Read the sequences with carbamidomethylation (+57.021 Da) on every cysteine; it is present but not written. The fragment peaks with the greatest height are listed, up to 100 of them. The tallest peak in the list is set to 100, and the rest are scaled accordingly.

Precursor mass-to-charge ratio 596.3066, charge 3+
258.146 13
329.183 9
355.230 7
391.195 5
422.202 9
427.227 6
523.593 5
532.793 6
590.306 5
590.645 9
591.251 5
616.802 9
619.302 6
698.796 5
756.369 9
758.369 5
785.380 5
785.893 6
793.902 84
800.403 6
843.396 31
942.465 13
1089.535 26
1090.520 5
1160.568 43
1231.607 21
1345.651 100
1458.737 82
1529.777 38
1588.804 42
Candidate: SLGALNAAFVSHLDESR
Confidence in the match: confident, 99%
Mods: none; Chemical formula: C77H123N23O26; Explained intensity: 82%; Bonds covered: 12 of 16; Measured neutral mass: 1785.898 Da
Ion assignments: 258.146 b3, 329.183 b4, 391.195 y3, 422.202 y7(2+), 590.306 p-H2O(3+), 590.645 p-H2O(3+) isotope, 619.302 y5, 756.369 y6, 785.380 y15-NH3(2+), 793.902 y15(2+), 843.396 y7, 942.465 y8, 1089.535 y9, 1160.568 y10, 1231.607 y11, 1345.651 y12, 1458.737 y13, 1529.777 y14

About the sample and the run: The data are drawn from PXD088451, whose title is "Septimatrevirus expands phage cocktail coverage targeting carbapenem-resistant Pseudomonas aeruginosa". Protease for the digest: trypsin. MS used: timsTOF HT.